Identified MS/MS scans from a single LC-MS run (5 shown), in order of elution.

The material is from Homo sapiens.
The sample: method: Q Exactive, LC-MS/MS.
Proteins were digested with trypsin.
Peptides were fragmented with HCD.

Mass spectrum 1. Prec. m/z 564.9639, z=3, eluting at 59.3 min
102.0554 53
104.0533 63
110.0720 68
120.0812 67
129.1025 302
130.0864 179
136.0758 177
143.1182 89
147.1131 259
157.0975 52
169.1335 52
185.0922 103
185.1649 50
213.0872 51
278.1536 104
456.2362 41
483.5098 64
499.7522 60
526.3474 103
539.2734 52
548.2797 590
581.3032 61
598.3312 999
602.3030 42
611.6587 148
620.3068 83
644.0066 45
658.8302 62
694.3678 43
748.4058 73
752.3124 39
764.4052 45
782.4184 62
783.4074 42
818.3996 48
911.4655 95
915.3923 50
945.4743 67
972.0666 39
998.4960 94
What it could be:
#1 RVINDPSYKENVMK [99%]
Modified residues: none
Monoisotopic mass: 1691.8665 Da
Protein's organism: Homo sapiens
Stretches of unproven order: R1-D5, E10-N11
Ions assigned: 102.0554: imm(E) | 104.0533: imm(M) | 129.1025: y1-H2O | 130.0864: y1-NH3 | 136.0758: imm(Y) | 147.1131: y1 | 157.0975: int PS-CO | 185.0922: int PS | 213.0872: int DP | 278.1536: y2 | 456.2362: y7^2+ | 499.7522: y8^2+ | 539.2734: y9-H2O^2+ | 548.2797: y9^2+ | 581.3032: b5-NH3 | 598.3312: b5 | 602.3030: y5-H2O | 620.3068: y5 | 658.8302: b11^2+ | 748.4058: y6 | 764.4052: b7-H2O | 782.4184: b7 | 911.4655: y7 | 945.4743: b8 | 998.4960: y8

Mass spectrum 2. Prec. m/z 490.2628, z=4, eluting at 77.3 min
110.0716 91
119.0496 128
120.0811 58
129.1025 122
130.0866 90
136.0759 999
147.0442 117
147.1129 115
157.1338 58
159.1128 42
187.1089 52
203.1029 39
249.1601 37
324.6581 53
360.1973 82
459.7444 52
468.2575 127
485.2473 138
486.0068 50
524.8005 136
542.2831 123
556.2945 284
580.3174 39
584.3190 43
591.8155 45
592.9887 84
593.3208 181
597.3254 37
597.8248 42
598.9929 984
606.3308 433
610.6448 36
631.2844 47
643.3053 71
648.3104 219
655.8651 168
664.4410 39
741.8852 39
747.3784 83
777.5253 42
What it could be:
#1 YGRVGDVYIPRDRYTK [90%]
Modified residues: none
Monoisotopic mass: 1957.0170 Da
Protein's organism: Homo sapiens
Stretches of unproven order: G2-V4, G5-D6, P10-T15
Ions assigned: 129.1025: y1-H2O | 130.0866: y1-NH3 | 136.0759: imm(Y) | 147.1129: y1 | 324.6581: b6^2+ | 459.7444: y7-NH3^2+ | 468.2575: y7^2+ | 486.0068: precursor-NH3^4+ | 524.8005: y8^2+ | 597.3254: y9-H2O^2+ | 597.8248: y9-H2O^2+ M+1 | 598.9929: y15^3+ | 606.3308: y9^2+ | 631.2844: b6-NH3 | 648.3104: b6 | 655.8651: y10^2+ | 741.8852: y12^2+ | 747.3784: b7

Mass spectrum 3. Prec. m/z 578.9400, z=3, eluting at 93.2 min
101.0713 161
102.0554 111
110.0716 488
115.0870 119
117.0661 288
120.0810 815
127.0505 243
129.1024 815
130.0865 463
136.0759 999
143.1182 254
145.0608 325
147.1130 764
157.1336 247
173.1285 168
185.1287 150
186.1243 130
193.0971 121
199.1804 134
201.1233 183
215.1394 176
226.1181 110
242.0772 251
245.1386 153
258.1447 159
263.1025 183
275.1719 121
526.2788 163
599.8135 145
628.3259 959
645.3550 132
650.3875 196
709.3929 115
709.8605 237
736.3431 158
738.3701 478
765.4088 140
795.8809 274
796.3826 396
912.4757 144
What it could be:
#1 GSN(+0.98)GYGFYLRAGSEQK [99%]
Modified residues: deamidation on N3
Monoisotopic mass: 1733.8009 Da
Stretches of unproven order: G1-S2, Y8-E14
Ions assigned: 101.0713: imm(Q) | 102.0554: imm(E) | 117.0661: a2 | 120.0810: imm(F) | 127.0505: b2-H2O | 129.1024: y1-H2O | 130.0865: y1-NH3 | 136.0759: imm(Y) | 145.0608: b2 | 147.1130: y1 | 242.0772: b3-H2O | 258.1447: y2-NH3 | 275.1719: y2 | 526.2788: y9^2+ | 599.8135: y10^2+ | 628.3259: y11^2+ | 709.8605: y12^2+ | 738.3701: y13^2+ | 795.8809: y14^2+ | 796.3826: y14^2+ M+1

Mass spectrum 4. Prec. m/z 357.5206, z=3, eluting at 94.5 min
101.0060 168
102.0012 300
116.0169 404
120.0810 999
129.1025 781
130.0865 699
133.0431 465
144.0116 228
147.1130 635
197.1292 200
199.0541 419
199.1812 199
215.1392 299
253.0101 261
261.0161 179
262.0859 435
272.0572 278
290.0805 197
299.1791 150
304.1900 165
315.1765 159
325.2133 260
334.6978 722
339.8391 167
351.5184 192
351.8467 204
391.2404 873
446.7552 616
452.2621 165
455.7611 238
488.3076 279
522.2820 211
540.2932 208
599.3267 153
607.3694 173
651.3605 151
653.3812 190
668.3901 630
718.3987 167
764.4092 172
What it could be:
#1 C(+57.02)EIARFFK [99%]
Modified residues: carbamidomethylation on C1
Monoisotopic mass: 1069.5379 Da
Protein's organism: Homo sapiens
Stretches of unproven order: R5-F7
Ions assigned: 120.0810: imm(F) | 129.1025: y1-H2O | 130.0865: y1-NH3 | 133.0431: a1 | 147.1130: y1 | 262.0859: a2 | 290.0805: b2 | 299.1791: y4^2+ | 334.6978: y5^2+ | 351.5184: precursor-H2O^3+ | 351.8467: precursor-NH3^3+ | 391.2404: y6^2+ | 446.7552: y7-H2O^2+ | 455.7611: y7^2+ | 522.2820: int ARFF | 651.3605: y5-NH3 | 668.3901: y5

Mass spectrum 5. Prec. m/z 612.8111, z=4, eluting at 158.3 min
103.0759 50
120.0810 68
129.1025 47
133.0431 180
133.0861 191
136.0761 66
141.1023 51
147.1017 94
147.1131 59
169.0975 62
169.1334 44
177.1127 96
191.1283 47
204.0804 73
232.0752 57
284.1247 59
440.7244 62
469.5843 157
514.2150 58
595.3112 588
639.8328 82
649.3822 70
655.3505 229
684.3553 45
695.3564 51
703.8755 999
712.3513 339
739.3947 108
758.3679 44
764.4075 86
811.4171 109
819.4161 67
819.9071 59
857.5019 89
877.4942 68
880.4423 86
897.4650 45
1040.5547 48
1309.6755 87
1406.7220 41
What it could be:
#1 VPADTEVVC(+57.02)APPTAYIDFARQK [90%]
Modified residues: carbamidomethylation on C9
Monoisotopic mass: 2447.2155 Da
Protein's organism: Homo sapiens
Stretches of unproven order: V1-V7, P12-A14, F18-Q21
Ions assigned: 120.0810: imm(F) | 129.1025: y1-H2O | 133.0431: imm(C(cam)) | 136.0761: imm(Y) | 141.1023: int PA-CO | 147.1131: y1 | 169.0975: int PA | 169.1334: a2 | 204.0804: int C(+57.02)A-CO | 232.0752: int C(+57.02)A | 284.1247: int PAD | 469.5843: y12^3+ | 514.2150: int PADTE | 649.3822: y5 | 655.3505: y11^2+ | 684.3553: a7 | 695.3564: y12-NH3^2+ | 703.8755: y12^2+ | 712.3513: b7 | 739.3947: y13^2+ | 764.4075: y6 | 811.4171: b8 | 819.4161: y14^2+ | 877.4942: y7 | 1040.5547: y8 | 1309.6755: y11 | 1406.7220: y12